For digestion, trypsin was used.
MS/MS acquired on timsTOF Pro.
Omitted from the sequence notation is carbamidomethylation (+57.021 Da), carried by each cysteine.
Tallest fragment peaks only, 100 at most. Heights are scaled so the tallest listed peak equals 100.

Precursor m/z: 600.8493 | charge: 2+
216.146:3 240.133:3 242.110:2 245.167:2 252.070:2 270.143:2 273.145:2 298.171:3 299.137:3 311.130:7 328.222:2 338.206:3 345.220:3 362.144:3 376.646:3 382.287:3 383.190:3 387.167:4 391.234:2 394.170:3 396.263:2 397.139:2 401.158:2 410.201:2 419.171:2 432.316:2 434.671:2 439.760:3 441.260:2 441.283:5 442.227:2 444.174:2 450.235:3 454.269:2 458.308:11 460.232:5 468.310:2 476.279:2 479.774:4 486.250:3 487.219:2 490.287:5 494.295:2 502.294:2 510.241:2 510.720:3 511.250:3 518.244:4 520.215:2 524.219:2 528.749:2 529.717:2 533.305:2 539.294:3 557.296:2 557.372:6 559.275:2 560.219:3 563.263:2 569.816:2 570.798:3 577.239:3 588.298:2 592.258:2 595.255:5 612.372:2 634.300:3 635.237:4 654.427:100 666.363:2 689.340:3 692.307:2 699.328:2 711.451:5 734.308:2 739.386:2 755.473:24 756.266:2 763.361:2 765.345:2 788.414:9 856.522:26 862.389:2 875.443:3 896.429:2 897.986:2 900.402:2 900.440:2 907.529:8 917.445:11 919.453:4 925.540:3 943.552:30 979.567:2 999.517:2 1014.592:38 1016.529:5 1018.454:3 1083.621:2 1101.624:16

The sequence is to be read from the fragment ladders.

Charge 2+ and m/z 600.8493 put the neutral mass of the precursor at 1199.684 Da.

Start at 19.018 (water plus a proton) and follow the y series from the C-terminus:
y? 345.220: +326.202 = residues not identified by this step
y? 458.308: +113.088 = L/I
y? 557.372: +99.064 = V
y? 654.427: +97.055 = P
y? 755.473: +101.046 = T
y? 856.522: +101.049 = T
y? 943.552: +87.030 = S
y? 1014.592: +71.040 = A
y? 1101.624: +87.032 = S
What is left from the last y ion to MH+: 99.07 = V

From these steps alone: VSASTTPVL(326.202 Da). Mass does not tell L from I, so L stands for either.

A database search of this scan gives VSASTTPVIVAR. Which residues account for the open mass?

The gap of 326.202 is VAR, calculated 326.207.
Its calculated mass is 1199.687 Da, and the precursor gives 1199.684.

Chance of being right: 99%
Peak annotations:
654.427  y6
1014.592  y10
943.552  y9
856.522  y8
755.473  y7
1101.624  y11
458.308  y4
557.372  y5
441.283  y4-NH3
240.133  b3-H2O
925.540  y9-H2O
345.220  y3
1083.621  y11-H2O